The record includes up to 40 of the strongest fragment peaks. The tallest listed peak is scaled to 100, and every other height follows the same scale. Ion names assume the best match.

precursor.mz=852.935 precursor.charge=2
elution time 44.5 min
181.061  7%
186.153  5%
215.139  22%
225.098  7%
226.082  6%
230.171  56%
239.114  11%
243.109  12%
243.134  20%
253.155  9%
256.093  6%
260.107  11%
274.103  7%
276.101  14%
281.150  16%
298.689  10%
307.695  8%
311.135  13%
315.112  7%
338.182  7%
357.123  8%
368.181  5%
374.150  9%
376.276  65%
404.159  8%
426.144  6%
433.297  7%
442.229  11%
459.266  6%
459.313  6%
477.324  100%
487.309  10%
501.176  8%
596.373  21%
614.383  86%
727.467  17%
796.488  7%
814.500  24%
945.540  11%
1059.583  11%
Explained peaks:
376.276: y1
477.324: y2
614.383: y3
727.467: y4
814.500: y5
945.540: y6
1059.583: y7
243.134: b2
459.313: y2-H2O
596.373: y3-H2O
796.488: y5-H2O
215.139: a2
239.114: int(HT)
243.109: int(QN)
256.093: int(ESG-H2O)
260.107: int(MQ)
274.103: int(ESG)
276.101: int(SGM)
338.182: int(SIH)
374.150: int(MQN)
404.159: int(SGMQ)
230.171: whole tag
Assignment: LESGMQNMSIHTK(tmt), 99%
Calculated monoisotopic mass: 1703.8538 Da
Bond coverage: 8 of 12
Neutral mass: 1703.855 Da
Order taken from the database: L1-E2, S3-Q6

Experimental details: Sample from Mus musculus. Conditions of this sample: material: liver. Peptides were produced with trypsin as the protease. For these measurements the instrument was Q Exactive HF.